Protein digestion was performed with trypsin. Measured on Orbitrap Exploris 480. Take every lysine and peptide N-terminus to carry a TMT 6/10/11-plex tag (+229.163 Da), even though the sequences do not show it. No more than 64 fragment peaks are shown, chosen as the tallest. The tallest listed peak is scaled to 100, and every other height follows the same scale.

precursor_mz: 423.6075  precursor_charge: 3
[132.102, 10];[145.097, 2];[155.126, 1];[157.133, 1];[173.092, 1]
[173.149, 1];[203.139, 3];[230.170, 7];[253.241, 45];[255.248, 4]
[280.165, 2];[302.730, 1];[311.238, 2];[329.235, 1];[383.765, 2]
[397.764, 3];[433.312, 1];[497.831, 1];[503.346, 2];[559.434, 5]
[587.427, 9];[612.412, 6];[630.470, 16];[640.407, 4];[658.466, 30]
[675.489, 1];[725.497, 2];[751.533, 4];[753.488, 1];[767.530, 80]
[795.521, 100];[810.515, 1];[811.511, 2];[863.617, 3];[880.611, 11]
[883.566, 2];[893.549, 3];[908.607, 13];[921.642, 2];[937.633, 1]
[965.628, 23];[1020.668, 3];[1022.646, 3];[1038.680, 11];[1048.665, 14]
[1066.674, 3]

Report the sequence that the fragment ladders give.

The 3+ precursor at m/z 423.6075 corresponds to a neutral mass of 1267.801 Da.

b series, N-terminal end first, starting from the mass of a proton (1.007):
b1 587.427: +586.420 = K(+229.16) with the terminal +229.16
b2 658.466: +71.039 = A
b3 795.521: +137.055 = H
b4 908.607: +113.086 = L/I
b5 965.628: +57.021 = G
b6 1066.674: +101.046 = T
Between the last b ion and the whole peptide (MH+ - H2O): 184.12 = a gap consistent with A + L/I

Result: KAHLGT(184.12 Da), incomplete where a mass is shown. L is written for L/I.

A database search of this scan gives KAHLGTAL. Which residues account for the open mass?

AL weighs 184.121, for the gap of 184.12.
Peptide mass: 1267.802 Da (calculated).

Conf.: 99%
What each peak is: 132.102: y1+, 145.097: int TA-CO, 173.092: int TA, 203.139: y2+, 230.170: whole tag, 559.434: a1+, 587.427: b1+, 630.470: a2+, 658.466: b2+, 767.530: a3+, 795.521: b3+, 880.611: a4+, 908.607: b4+, 937.633: a5+, 965.628: b5+, 1038.680: a6+, 1048.665: b6-H2O+, 1066.674: b6+